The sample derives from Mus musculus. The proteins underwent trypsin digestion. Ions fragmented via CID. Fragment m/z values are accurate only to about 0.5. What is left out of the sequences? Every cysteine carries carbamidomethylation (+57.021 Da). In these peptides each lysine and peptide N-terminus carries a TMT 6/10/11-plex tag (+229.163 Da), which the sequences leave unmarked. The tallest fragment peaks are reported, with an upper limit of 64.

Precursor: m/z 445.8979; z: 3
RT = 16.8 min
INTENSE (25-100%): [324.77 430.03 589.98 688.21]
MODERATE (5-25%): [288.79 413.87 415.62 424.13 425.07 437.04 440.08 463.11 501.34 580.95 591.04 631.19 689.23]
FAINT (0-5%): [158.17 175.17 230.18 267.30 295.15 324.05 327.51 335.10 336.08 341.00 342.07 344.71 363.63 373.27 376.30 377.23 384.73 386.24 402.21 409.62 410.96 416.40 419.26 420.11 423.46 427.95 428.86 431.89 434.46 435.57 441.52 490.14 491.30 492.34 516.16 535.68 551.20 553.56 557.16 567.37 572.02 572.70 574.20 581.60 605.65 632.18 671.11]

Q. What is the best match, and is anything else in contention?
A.
#1 FRDPQQCR (99%)

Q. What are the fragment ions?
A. y3 (463.11), y5 (688.21), y5²⁺ (344.71), y6²⁺ (402.21), b3²⁺ (324.77), b5²⁺ (437.04), b6²⁺ (501.34), prec-H2O³⁺ (440.08), y5+i (689.23)